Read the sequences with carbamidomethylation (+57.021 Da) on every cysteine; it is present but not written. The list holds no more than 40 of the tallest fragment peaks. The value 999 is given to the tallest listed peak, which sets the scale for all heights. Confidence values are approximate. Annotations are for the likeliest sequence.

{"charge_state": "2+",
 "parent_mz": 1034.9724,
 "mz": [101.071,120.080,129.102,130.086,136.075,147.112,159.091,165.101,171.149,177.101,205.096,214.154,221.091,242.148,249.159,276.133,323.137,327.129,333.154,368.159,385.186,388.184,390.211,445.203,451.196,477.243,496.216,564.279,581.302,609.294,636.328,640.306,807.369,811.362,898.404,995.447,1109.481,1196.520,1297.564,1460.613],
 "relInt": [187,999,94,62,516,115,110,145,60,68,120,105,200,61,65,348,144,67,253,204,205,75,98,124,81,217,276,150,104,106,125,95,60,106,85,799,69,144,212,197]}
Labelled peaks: y_1 = 147.112, y_3 = 390.211, y_4 = 477.243, y_5 = 640.306, y_7 = 811.362, y_8 = 898.404, y_9 = 995.447, y_10 = 1109.481, y_11 = 1196.520, y_12 = 1297.564, y_13 = 1460.613, b_2 = 221.091, b_3 = 368.159, b_4 = 496.216, b_5 = 609.294, y_1-H2O = 129.102, y_1-NH3 = 130.086, a_5 = 581.302, internal-GF-CO = 177.101, internal-GF = 205.096, internal-QL-CO = 214.154, internal-QL = 242.148, internal-FQ = 276.133, internal-GFQ = 333.154, immonium Q = 101.071, immonium F = 120.080, immonium Y = 136.075, immonium W = 159.091
Proposed peptides:
* YGFQLYTSNPSGNYSGWK [confident]
Mods: none
Monoisotopic mass: 2067.9327 Da
Mass error: -1.2 ppm
Backbone bonds with an ion: 14 of 17
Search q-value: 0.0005
From protein: Proteasome core particle subunit alpha 3 (DASC09_041490, A0AAV5QQX5)
Neutral mass: 2067.930 Da

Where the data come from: The proteins had been digested by trypsin. The peptides were measured on Q Exactive. Fragment m/z values are singly charged equivalents where a charge could be assigned, and as recorded otherwise.